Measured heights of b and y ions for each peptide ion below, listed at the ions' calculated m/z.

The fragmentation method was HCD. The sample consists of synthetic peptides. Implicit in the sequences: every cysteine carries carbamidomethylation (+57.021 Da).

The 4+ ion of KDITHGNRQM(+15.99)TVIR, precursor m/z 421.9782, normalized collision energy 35
	545.7929[100%] "y9++"
	519.6036[57%] "y13+++"
	409.8840[47%] "y10+++"
	614.3224[37%] "y10++"
	664.8463[36%] "y11++"
	443.5666[35%] "y11+++"
	175.1190[29%] "y1"
	387.2714[26%] "y3"
	288.2030[18%] "y2"
	488.3191[14%] "y4"
	517.2822[14%] "y8++"
	481.2613[8%] "y12+++"
	460.2607[7%] "y7++"
	357.2133[4%] "b3"
	458.2609[3%] "b4"
	244.1292[3%] "b2"
	763.4131[2%] "y6"
	298.1635[2%] "b5++"

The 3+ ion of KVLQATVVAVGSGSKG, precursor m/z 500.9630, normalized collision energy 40
	492.2412[100%] "y6"
	204.1343[51%] "y2"
	740.4665[42%] "b7"
	591.3097[33%] "y7"
	662.3468[30%] "y8"
	435.2198[28%] "y5"
	348.1878[27%] "y4"
	641.3981[26%] "b6"
	839.5349[16%] "b8"
	291.1663[16%] "y3"
	540.3504[13%] "b5"
	469.3133[11%] "b4"
	761.4152[9%] "y9"
	228.1707[8%] "b2"
	910.5720[8%] "b9"
	321.2027[7%] "b6++"
	341.2547[7%] "b3"
	296.1585[2%] "y7++"

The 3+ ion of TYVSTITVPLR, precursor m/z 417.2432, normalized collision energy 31
	385.2558[100%] "y3"
	175.1190[38%] "y1"
	288.2030[27%] "y2"
	265.1183[22%] "b2"
	585.3719[21%] "y5"
	193.1315[16%] "y3++"
	484.3242[14%] "y4"
	364.1867[6%] "b3"
	698.4559[1%] "y6"
	242.6657[1%] "y4++"

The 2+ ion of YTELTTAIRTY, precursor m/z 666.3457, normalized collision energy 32
	825.4465[100%] "y7"
	724.3988[59%] "y6"
	938.5306[43%] "y8"
	1067.5731[42%] "y9"
	265.1183[31%] "b2"
	623.3511[30%] "y5"
	394.1609[23%] "b3"
	552.3140[22%] "y4"
	439.2299[20%] "y3"
	1168.6208[11%] "y10"
	1049.5626[7%] "b9"
	283.1288[6%] "y2"
	507.2449[5%] "b4"
	182.0812[4%] "y1"
	608.2926[2%] "b5"
	575.8088[2%] "b10++"
	1150.6102[1%] "b10"
	525.2849[1%] "b9++"
	413.2269[1%] "y7++"
	534.2902[1%] "y9++"
	362.7030[1%] "y6++"
	709.3403[1%] "b6"
	780.3774[1%] "b7"

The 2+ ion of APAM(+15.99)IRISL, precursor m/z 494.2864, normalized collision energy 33
	458.7679[100%] "y8++"
	819.4757[79%] "y7"
	748.4386[36%] "y6"
	169.0972[33%] "b2"
	601.4032[28%] "y5"
	488.3191[25%] "y4"
	132.1019[16%] "y1"
	916.5284[14%] "y8"
	219.1339[10%] "y2"
	240.1343[8%] "b3"
	387.1697[5%] "b4"
	656.3549[4%] "b6"
	328.6811[4%] "b6++"
	428.7391[3%] "b8++"
	385.2231[3%] "b7++"
	856.4709[2%] "b8"
	769.4389[2%] "b7"
	410.2415[2%] "y7++"

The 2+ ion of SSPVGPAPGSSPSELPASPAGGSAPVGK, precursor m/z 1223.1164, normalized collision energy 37
	400.2554[100%] "y4"
	1095.5793[75%] "y13"
	840.4574[67%] "y10"
	204.1343[40%] "y2"
	927.4894[24%] "y11"
	672.3675[24%] "y8"
	471.2926[21%] "y5"
	1208.6633[11%] "y14"
	1521.7908[11%] "y17"
	558.3246[11%] "y6"
	615.3461[10%] "y7"
	925.4681[9%] "y21++"
	272.1241[9%] "b3"
	303.2027[8%] "y3"
	750.3781[8%] "b9"
	596.3038[7%] "b7"
	428.2140[7%] "b5"
	998.5266[6%] "y12"
	743.4046[5%] "y9"
	924.4421[5%] "b11"
	371.1925[4%] "b4"
	1849.9291[4%] "y21"
	1608.8228[3%] "y18"
	525.2667[3%] "b6"
	147.1128[3%] "y1"
	837.4101[2%] "b10"
	1424.7380[2%] "y16"
	175.0713[2%] "b2"
	1337.7059[2%] "y15"
	1752.8762[2%] "y20"
	1009.5131[1%] "y23++"
	1136.0845[1%] "y26++"
	761.3990[1%] "y17++"
	1695.8549[1%] "y19"
	1350.6536[1%] "b15"
	848.4310[1%] "y19++"
	1038.0238[1%] "y24++"

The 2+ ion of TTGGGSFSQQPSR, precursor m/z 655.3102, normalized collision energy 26
	359.2037[100%] "y3"
	1107.5178[81%] "y11"
	554.2625[70%] "y11++"
	702.3529[46%] "y6"
	203.1026[39%] "b2"
	849.4213[34%] "y7"
	604.7864[23%] "y12++"
	615.3209[21%] "y5"
	993.4749[20%] "y9"
	936.4534[18%] "y8"
	1050.4963[16%] "y10"
	951.4166[13%] "b10"
	461.1991[6%] "b6"
	823.3581[5%] "b9"
	608.2675[5%] "b7"
	317.1456[5%] "b4"
	374.1670[5%] "b5"
	525.7518[5%] "y10++"
	262.1510[3%] "y2"